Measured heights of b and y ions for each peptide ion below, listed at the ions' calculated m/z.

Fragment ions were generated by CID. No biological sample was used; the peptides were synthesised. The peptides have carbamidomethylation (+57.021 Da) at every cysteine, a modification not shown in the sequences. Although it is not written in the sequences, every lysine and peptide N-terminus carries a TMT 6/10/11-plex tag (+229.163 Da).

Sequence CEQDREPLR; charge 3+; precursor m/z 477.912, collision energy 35
<pre>
- 459.719:1000 "b5++"
- 629.308:790 "b8++"
- 335.703:750 "y5++"
- 385.256:600 "y3"
- 524.240:430 "b6++"
- 457.246:330 "y7++"
- 762.329:280 "b4"
- 175.119:270 "y1"
- 572.766:250 "b7++"
- 519.243:230 "b2"
- 514.298:180 "y4"
- 390.201:100 "b1"
- 393.217:70 "y6++"
- 647.302:60 "b3"
- 288.203:30 "y2"
- 521.767:30 "y8++"
- 193.132:20 "y3++"
- 670.399:10 "y5"
</pre>

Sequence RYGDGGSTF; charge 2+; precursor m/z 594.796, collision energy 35
<pre>
- 361.195:1000 "b4++"
- 512.256:240 "b8++"
- 721.383:160 "b4"
- 461.733:120 "b7++"
- 267.134:60 "y2"
- 386.271:50 "b1"
- 922.458:50 "b7"
- 418.217:40 "b6++"
- 835.426:40 "b6"
- 389.706:30 "b5++"
- 549.335:30 "b2"
- 1023.506:30 "b8"
- 606.356:20 "b3"
- 803.321:20 "y8"
- 468.209:10 "y5"
</pre>

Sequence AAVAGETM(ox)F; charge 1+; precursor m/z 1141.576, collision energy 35
<pre>
- 728.414:1000 "b6"
- 829.462:830 "b7"
- 471.313:440 "b3"
- 542.350:440 "b4"
- 976.497:410 "b8"
- 372.244:210 "b2"
- 599.371:210 "b5"
- 841.376:60 "y8"
- 671.271:40 "y6"
- 770.339:30 "y7"
- 543.212:20 "y4"
- 600.233:20 "y5"
- 414.169:10 "y3"
</pre>